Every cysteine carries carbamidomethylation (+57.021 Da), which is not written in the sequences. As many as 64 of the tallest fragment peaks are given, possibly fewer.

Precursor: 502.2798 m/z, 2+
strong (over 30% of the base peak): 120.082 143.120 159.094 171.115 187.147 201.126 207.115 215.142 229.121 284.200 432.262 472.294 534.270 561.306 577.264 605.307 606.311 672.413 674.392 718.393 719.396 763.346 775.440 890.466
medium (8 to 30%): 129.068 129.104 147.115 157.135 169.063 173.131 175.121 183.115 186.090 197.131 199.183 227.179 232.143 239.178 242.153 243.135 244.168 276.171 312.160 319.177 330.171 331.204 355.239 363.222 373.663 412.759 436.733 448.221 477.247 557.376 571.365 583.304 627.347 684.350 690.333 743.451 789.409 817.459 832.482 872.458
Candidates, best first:
1) IDTLEGVTR (99%)
Modified residues: none | Elemental formula: C42H74N12O16 | Calculated mass: 1002.5346 Da | Matched intensity: 29% | Measured neutral mass: 1002.545 Da | Residues the ladder does not order: G6-V7
What each peak is:
- y1, 175.121
- y2, 276.171
- y4, 432.262
- y5, 561.306
- y6, 674.392
- y7, 775.440
- y8, 890.466
- b2, 229.121
- b3, 330.171
- y8-H2O, 872.458
- y8-H2O 2+, 436.733
- b3-H2O, 312.160
- a2, 201.126
Likely co-fragmented peptide: GIILAGGSGTR [z=2] - b2 171.115, b3 284.200, y5 477.247, y6 534.270, y7 605.307, y8 718.393

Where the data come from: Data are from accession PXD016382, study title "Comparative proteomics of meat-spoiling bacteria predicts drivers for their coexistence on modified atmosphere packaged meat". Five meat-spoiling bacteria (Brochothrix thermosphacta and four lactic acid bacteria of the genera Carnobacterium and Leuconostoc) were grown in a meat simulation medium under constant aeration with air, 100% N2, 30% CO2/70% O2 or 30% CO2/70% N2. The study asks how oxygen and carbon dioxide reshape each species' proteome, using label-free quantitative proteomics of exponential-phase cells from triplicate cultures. Protein cleavage by trypsin. These are HCD spectra acquired on Q Exactive HF-X.